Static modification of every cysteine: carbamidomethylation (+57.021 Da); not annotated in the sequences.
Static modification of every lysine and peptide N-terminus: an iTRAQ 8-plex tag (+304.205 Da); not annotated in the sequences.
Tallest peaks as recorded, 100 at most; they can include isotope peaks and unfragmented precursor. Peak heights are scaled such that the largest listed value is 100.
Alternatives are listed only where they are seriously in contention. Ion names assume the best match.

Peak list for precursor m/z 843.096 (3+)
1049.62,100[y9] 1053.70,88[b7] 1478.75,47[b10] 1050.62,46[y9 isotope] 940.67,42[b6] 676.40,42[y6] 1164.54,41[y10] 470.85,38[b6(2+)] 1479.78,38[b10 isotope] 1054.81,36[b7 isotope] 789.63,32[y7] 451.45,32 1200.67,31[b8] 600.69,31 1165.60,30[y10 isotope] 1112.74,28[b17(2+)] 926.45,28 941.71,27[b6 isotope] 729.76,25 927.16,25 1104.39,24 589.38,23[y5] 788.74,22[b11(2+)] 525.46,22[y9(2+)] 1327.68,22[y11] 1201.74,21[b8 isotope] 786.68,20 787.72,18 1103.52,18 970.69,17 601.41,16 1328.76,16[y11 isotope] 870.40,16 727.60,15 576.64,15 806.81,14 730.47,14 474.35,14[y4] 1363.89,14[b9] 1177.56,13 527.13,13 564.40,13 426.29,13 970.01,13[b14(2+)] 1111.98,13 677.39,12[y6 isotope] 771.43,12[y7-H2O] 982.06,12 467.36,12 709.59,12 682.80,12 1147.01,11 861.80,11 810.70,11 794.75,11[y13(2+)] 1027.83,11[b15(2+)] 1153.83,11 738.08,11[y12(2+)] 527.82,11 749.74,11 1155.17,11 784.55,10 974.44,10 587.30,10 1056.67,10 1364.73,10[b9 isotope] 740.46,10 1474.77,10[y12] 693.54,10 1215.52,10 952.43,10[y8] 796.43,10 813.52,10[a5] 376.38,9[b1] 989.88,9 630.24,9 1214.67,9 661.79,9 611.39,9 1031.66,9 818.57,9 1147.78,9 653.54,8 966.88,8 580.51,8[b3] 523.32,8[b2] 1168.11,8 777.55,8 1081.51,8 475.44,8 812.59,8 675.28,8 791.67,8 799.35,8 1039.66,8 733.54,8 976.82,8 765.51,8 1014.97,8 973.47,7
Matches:
#1 AFGFNVLFYDPYLSDGIER, very high
Modified residues: only the fixed ones
Theoretical neutral mass: 2526.2738 Da
Share of listed intensity explained: 55%
Backbone bonds with an ion: 14 of 18
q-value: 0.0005
Source protein: C-terminal-binding protein 1 (Ctbp1, Q9Z2F5)
Protein positions: 184-202
Measured neutral mass: 2526.266 Da
Residues the ladder does not order: F4-V6, G16-I17, E18-R19

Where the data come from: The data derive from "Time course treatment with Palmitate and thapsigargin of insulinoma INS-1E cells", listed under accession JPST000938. Sample from Rattus rattus. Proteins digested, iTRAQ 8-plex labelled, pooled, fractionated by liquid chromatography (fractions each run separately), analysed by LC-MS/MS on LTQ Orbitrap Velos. The sample: material: INS-1E insulinoma cells; strain: INS-1E. The digest was prepared with trypsin. Recorded with CID fragmentation (instrument: LTQ Orbitrap Velos). Fragment m/z values are accurate only to about 0.5.